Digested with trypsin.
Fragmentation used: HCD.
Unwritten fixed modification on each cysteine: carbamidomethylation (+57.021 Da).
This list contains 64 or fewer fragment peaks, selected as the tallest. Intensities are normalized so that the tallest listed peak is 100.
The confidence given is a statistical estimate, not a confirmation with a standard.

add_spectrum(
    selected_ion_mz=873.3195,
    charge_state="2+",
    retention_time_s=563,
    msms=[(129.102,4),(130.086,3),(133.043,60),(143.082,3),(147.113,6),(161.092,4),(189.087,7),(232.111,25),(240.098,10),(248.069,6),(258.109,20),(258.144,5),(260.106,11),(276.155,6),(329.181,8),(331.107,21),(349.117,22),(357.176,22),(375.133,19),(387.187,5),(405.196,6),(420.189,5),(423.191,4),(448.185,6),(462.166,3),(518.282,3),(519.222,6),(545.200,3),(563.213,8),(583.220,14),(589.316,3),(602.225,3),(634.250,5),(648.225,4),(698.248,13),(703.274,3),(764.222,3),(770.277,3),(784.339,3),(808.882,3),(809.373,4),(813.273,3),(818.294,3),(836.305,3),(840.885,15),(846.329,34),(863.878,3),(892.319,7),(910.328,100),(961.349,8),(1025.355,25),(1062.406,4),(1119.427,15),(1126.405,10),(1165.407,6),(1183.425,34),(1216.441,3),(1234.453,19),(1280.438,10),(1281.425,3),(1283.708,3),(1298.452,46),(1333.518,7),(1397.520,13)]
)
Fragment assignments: y1-H2O (129.102), y1-NH3 (130.086), C(cam) immonium (133.043), y1 (147.113), a2 (161.092), b2 (189.087), internal CV-CO (232.111), internal SC (248.069), y2-H2O (258.144), internal CV (260.106), y2 (276.155), b3-H2O (331.107), b3 (349.117), internal CVN(deam) (375.133), a4 (420.189), y3 (423.191), b4 (448.185), internal SCVN(deam) (462.166), y4-CH4SO (519.222), b5-H2O (545.200), b5 (563.213), y4 (583.220), b6-H2O (602.225), y5-CH4SO (634.250), y5 (698.248), b7-H2O (703.274), internal PDDCM(ox)E (764.222), y13-H2O²⁺ (770.277), y6 (813.273), b8-H2O (818.294), b8 (836.305), y7-CH4SO (846.329), y7-H2O (892.319), y7 (910.328), y8 (1025.355), y9-CH4SO (1062.406), y10-CH4SO (1119.427), y9 (1126.405), y10-H2O (1165.407), y10 (1183.425), y11-CH4SO (1234.453), y11-H2O (1280.438), y11-NH3 (1281.425), y11 (1298.452), y12-CH4SO (1333.518), y12 (1397.520)
Hits:
1) TSCVN(deam)GTDPDDCM(ox)EK: 99%
Modified residues: deamidation on N5 and oxidation on M13 | Error: +1.0 ppm | Bonds covered: 13 of 14 | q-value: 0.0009 | Order not fixed by the main ion series: T1-S2